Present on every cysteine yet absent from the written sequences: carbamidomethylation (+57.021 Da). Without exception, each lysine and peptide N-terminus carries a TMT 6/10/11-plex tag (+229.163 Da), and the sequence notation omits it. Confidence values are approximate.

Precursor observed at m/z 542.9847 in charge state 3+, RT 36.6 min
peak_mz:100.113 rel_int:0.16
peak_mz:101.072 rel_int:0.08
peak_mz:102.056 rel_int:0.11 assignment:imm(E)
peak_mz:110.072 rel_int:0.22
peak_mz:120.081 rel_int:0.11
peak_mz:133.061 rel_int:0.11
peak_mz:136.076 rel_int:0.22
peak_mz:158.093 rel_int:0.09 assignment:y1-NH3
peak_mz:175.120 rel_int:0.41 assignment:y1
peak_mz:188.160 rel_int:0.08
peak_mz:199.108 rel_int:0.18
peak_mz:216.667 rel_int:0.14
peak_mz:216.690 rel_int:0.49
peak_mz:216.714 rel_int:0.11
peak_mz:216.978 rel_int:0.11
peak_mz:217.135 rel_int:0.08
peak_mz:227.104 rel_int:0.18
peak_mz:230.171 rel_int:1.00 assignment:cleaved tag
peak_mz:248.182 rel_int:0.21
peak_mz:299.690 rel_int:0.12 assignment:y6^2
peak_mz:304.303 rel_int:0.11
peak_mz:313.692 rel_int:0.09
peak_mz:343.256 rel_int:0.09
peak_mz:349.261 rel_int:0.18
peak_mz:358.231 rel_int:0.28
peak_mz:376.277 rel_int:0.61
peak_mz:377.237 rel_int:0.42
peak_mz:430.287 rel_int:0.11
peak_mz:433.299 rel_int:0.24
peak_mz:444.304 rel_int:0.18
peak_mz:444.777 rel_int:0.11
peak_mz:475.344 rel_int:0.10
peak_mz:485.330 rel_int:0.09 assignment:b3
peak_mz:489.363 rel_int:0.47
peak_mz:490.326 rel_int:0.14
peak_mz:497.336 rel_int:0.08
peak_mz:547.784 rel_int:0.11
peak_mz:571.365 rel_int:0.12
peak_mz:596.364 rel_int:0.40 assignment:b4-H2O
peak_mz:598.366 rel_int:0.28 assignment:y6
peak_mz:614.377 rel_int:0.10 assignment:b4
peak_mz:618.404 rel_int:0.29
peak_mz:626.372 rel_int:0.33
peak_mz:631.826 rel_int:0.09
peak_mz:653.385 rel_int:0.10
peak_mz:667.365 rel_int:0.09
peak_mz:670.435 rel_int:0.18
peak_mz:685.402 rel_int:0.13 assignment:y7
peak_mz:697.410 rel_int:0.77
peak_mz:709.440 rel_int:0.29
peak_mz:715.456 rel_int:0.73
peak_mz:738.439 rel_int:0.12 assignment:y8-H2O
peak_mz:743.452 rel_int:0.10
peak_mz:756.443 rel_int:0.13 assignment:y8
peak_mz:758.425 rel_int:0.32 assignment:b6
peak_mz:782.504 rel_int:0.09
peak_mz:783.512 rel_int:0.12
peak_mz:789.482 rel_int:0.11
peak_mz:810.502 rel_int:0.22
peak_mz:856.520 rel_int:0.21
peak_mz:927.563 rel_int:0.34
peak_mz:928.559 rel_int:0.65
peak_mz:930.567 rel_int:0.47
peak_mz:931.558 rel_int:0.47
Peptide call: GVVESGLASPAAIAR (prob. 0.90)
Mods: only the fixed ones; Molecular formula: C68[13C]4H124N19[15N]O22; Monoisotopic mass: 1625.9304 Da; Error: +1.2 ppm; Matched intensity: 22%; Bonds covered: 7 of 14; Residues the ladder does not order: G1-V3, S5-G6, P10-A14

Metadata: The material is from Rattus norvegicus. Digestion: trypsin. Acquired on Q Exactive HF with HCD.